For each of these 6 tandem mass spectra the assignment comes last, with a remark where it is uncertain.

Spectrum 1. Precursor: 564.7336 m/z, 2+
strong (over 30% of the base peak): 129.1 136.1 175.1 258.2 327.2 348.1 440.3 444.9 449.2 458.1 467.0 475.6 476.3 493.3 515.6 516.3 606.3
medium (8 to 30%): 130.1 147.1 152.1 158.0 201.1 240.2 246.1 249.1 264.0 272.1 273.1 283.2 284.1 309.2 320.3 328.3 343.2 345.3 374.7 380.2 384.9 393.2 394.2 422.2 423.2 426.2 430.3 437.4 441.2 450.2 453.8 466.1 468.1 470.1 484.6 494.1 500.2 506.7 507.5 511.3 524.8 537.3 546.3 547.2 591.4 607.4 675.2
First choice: RTS[Phospho]PS[Phospho]PPAR 98%
Backbone bonds with an ion: 5 of 8
Source protein: Coiled-coil domain-containing protein 177 (Ccdc177, Q3UHB8)
Residues whose order the peaks leave open: R1-T2, S3-S5
Interpreted peaks: 440.3 y4 | 175.1 y1 | 327.2 b3-H3PO4 | 606.3 y6-H3PO4 | 515.6 parent-H3PO4++ | 129.1 a1 | 258.2 b2 | 591.4 b5-H3PO4 | 441.2 y4 13C | 343.2 y3 | 240.2 b2-H2O | 246.1 y2

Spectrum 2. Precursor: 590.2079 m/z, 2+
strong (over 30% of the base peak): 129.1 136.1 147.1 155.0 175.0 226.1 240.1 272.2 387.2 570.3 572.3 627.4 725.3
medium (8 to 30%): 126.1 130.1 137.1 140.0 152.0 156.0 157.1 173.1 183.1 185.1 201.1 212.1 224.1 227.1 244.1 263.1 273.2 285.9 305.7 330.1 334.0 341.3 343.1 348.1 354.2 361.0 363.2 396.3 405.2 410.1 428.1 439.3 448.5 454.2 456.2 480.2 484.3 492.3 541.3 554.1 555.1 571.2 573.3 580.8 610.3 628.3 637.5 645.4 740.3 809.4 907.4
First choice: SSS[Phospho]LGNS[Phospho]PDR 40%; else SS[Phospho]SLGNS[Phospho]PDR 30%; else S[Phospho]SSLGNS[Phospho]PDR 25%
The peaks do not settle the modification site.
Source protein: Alpha-tubulin N-acetyltransferase 1 (Atat1, Q8K341)
Interpreted peaks (top candidate): 627.4 y6-H3PO4 | 175.0 y1 or b2 | 387.2 y3 | 147.1 a2 | 570.3 y5-H3PO4 | 725.3 y6 | 456.2 y4-H3PO4 | 628.3 y6-H3PO4 13C | 244.1 b3-H3PO4 | 541.3 parent-H3PO4++ | 740.3 y7-H3PO4 | 554.1 y4 | 571.2 y5-H3PO4 13C | 363.2 y6++ | 157.1 b2-H2O or y1-H2O | 907.4 y8-H3PO4 or b9-H3PO4

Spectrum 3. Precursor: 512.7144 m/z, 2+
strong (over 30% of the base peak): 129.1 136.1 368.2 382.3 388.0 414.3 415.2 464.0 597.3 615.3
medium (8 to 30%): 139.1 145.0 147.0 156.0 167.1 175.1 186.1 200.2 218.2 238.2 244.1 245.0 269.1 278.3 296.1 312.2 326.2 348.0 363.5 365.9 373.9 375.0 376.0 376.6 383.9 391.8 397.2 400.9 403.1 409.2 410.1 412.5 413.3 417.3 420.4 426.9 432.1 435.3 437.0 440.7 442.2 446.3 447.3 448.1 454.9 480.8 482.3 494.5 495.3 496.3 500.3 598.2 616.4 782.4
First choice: GSGKDS[Phospho]HTR 65%; else GS[Phospho]GKDSHTR 30%
The peaks do not settle the modification site.
Source protein: Myelin basic protein (Mbp, P04370)
Interpreted peaks (top candidate): 464.0 parent-H3PO4++ | 597.3 y5-H3PO4 | 175.1 y1 | 413.3 y3 | 312.2 b4-H2O | 482.3 y4-H3PO4 | 598.2 y5-H3PO4 13C | 145.0 b2 | 782.4 y7-H3PO4

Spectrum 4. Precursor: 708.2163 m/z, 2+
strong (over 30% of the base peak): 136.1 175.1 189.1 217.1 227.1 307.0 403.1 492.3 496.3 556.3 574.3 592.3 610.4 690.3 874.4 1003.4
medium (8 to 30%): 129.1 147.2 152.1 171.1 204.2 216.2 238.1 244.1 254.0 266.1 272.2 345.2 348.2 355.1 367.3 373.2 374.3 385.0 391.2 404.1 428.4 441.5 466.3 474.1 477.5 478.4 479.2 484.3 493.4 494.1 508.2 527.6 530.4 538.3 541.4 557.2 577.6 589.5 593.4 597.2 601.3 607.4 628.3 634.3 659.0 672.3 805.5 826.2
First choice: SEES[Phospho]DT[Phospho]DTSER 50%; else S[Phospho]EESDT[Phospho]DTSER 40%
The peaks do not settle the modification site.
Source protein: Oxysterol-binding protein-related protein 8 (Osbpl8, B9EJ86)
Interpreted peaks (top candidate): 189.1 a2 | 175.1 y1 | 690.3 y6-H3PO4 | 217.1 b2 | 492.3 y4 | 607.4 y5 | 628.3 b5 | 374.3 y3-NH3 | 373.2 y3-H2O | 826.2 b7-H3PO4 | 391.2 y3

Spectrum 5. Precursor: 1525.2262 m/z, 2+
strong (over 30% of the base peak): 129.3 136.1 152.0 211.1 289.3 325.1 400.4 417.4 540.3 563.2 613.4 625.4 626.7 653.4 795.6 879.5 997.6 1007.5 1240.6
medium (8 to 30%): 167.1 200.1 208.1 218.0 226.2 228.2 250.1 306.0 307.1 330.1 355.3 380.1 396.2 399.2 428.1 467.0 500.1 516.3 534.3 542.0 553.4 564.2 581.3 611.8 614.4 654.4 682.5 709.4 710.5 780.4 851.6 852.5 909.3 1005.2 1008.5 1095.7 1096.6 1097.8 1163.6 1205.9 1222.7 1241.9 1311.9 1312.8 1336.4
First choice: ARPSQLPEQSSSAQQNGSVSDIS[Phospho]PVQAAK isolated at M+2 60%; else ARPSQLPEQSSSAQQN[Deamidated]GSVSDIS[Phospho]PVQAAK isolated at M+1 35%
Either deamidation, or the instrument picked a heavier isotope.
Source protein: Kinesin-like protein KIF2A (Kif2a, P28740)
Interpreted peaks (top candidate): 613.4 y6 | 653.4 b6 | 625.4 a6 | 211.1 b2-NH3 | 1007.5 b9 | 325.1 b3 | 879.5 b8 | 997.6 y10-H3PO4 | 795.6 y8-H3PO4 | 540.3 b5 | 417.4 y4 | 1240.6 y13-H3PO4 or a12 | 289.3 y3 | 1008.5 y9 | 614.4 y6 13C | 516.3 y5 | 780.4 y7 | 218.0 y2 | 851.6 a8 | 654.4 b6 13C | 682.5 y7-H3PO4 | 1163.6 b11-H2O | 228.2 b2 | 1205.9 y24-H3PO4++

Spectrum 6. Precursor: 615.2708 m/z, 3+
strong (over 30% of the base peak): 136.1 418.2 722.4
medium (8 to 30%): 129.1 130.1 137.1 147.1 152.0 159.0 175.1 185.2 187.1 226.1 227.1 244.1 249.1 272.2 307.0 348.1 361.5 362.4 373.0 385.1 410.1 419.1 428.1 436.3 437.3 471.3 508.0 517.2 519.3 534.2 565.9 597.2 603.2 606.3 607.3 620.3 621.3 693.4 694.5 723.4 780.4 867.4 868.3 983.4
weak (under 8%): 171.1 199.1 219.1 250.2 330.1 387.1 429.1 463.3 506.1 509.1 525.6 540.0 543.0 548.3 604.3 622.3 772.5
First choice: DAPTS[Phospho]PASVASSSSTPSSK 85%; else DAPTSPAS[Phospho]VASSSSTPSSK 10%; else DAPT[Phospho]SPASVASSSSTPSSK 5%
The peaks do not settle the modification site.
Backbone bonds with an ion: 9 of 18
Source protein: Transducin-like enhancer protein 3 (Tle3, Q08122)
Residues whose order the peaks leave open: D1-A2, P3-T4, S5-A10, P16-S18
Interpreted peaks (top candidate): 418.2 y4 | 159.0 a2 | 147.1 y1 | 129.1 y1-H2O | 419.1 y4 13C | 606.3 y6 | 867.4 y9 | 780.4 y8 | 693.4 y7 | 385.1 b4 | 187.1 b2 | 868.3 y9 13C | 519.3 y5 | 534.2 b5-H2O

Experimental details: The sample was prepared from Mus musculus. Instrument for these spectra: Orbitrap Fusion Lumos. The fragment scans are low resolution (about ±0.5 m/z).